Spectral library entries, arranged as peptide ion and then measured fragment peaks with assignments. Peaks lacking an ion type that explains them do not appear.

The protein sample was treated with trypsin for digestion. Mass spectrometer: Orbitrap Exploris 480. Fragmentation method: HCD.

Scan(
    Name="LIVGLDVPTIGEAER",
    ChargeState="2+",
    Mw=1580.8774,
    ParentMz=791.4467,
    MZ=[169.134, 175.118, 197.128, 199.180, 201.123, 227.175, 229.118, 270.181, 286.140, 326.243, 371.191, 383.265, 385.209, 561.259, 872.446, 971.512, 1086.542, 1199.614, 1256.646, 1355.715],
    RelativeIntensity=[41, 111, 33, 323, 45, 353, 36, 71, 42, 47, 49, 102, 206, 66, 1000, 205, 333, 73, 348, 202],
    ann=["internal VP-28", "y1", "internal VP", "a2", "internal LD-28", "b2", "internal LD", "internal IVG", "internal GLD", "b3", "internal IGEA", "b4", "internal VGLD", "y5", "y8", "y9", "y10", "y11", "y12", "y13"]
)
Match probability: 0.99

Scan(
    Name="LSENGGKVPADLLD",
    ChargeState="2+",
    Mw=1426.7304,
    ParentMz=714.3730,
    MZ=[102.055, 173.128, 183.112, 199.180, 201.123, 227.175, 247.128, 284.123, 300.154, 312.154, 397.207, 501.234, 510.292, 534.768, 582.305, 591.309, 643.327, 686.341, 767.400, 768.393, 785.413, 953.505, 984.531, 1051.501, 1068.530, 1098.575, 1163.596, 1164.587, 1181.612],
    RelativeIntensity=[116, 170, 112, 78, 238, 119, 598, 294, 264, 151, 228, 78, 183, 307, 97, 214, 362, 148, 102, 98, 612, 108, 135, 112, 667, 122, 84, 138, 1000],
    ann=["immonium E", "a2", "b2-18", "internal LL-28", "b2", "internal LL", "y2", "internal PAD", "internal ADL", "b3-18", "internal PADL", "b5", "internal PADLL", "b11^2+", "b12-18^2+", "b12^2+", "y6", "b7", "b8-18", "b8-17", "b8", "b10", "y10", "b11-17", "b11", "y11", "b12-18", "b12-17", "b12"]
)
Match probability: 0.99

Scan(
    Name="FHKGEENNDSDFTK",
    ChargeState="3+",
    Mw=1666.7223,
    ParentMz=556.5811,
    MZ=[102.055, 110.071, 120.081, 129.102, 130.086, 147.113, 187.072, 230.149, 248.161, 257.140, 266.162, 285.134, 300.153, 364.673, 395.228, 413.181, 421.693, 470.198, 478.717, 510.259, 527.716, 536.227, 550.906, 581.278, 597.288, 619.738, 628.746, 637.261, 637.760, 683.795, 692.307, 694.305, 710.328, 711.308, 712.315, 728.339, 752.321, 760.832, 809.337, 825.361, 826.357, 842.383, 940.395, 1255.511],
    RelativeIntensity=[226, 145, 1000, 314, 185, 383, 46, 83, 299, 120, 57, 471, 34, 54, 252, 56, 76, 36, 54, 158, 50, 87, 71, 51, 563, 34, 65, 54, 55, 74, 155, 40, 37, 32, 585, 197, 78, 99, 127, 48, 331, 100, 80, 65],
    ann=["immonium E", "immonium H", "immonium F", "y1-18", "y1-17", "y1", "internal GE", "y2-18", "y2", "a2", "internal HK", "b2", "b5^2+", "b6^2+", "y3", "b7-17^2+", "b7^2+", "b8-17^2+", "b8^2+", "y4", "b9-17^2+", "b9^2+", "p-17^3+", "b5-18", "y5", "y11-17^2+", "b11-17^2+", "b11^2+", "b11^2+ 13C", "y12-17^2+", "y12^2+", "y6-18", "b6-18", "b6-17", "y6", "b6", "b13-18^2+", "y13^2+", "y7-17", "b7-17", "y7", "b7", "y8", "y11"]
)
Match probability: 0.99